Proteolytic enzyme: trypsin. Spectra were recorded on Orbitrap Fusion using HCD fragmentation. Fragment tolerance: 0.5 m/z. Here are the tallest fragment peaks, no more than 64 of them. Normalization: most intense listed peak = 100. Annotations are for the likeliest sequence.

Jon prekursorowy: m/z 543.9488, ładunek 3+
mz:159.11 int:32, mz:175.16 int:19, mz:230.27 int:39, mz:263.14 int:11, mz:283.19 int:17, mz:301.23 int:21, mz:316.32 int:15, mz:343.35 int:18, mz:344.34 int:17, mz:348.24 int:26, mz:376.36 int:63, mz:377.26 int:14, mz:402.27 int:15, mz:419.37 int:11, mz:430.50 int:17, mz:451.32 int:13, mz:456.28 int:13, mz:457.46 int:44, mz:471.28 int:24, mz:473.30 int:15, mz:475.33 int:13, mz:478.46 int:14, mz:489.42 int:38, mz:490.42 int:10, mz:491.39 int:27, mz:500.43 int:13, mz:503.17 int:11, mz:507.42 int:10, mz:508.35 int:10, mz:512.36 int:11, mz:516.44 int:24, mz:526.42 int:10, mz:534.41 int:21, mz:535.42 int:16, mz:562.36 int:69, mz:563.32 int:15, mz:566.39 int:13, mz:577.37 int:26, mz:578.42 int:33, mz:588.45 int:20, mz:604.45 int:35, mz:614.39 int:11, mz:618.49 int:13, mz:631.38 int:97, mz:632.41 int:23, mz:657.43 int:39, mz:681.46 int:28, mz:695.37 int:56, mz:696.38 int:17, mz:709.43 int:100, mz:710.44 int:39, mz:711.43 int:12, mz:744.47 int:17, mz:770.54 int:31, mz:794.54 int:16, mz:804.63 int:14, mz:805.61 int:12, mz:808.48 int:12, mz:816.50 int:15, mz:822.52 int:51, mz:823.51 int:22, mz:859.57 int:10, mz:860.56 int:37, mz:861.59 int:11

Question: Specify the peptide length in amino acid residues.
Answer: It has 11 residues.

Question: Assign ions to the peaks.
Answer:
175.16  y1 +R
451.32  y3 +FE
695.37  y5 +PM(ox)
348.24  y5++
808.48  y6 +L
402.27  b2 +(tmt)-TA
562.36  b3 +C(cam)
709.43  b4 +F
822.52  b5 +L
534.41  a3
563.32  b3 iso1
696.38  y5 iso1
710.44  b4 iso1
823.51  b5 iso1

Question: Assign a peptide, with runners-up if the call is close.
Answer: (tmt)-TAC(cam)FLLPM(ox)FER
Probability correct: 0.95
Runners-up: nothing close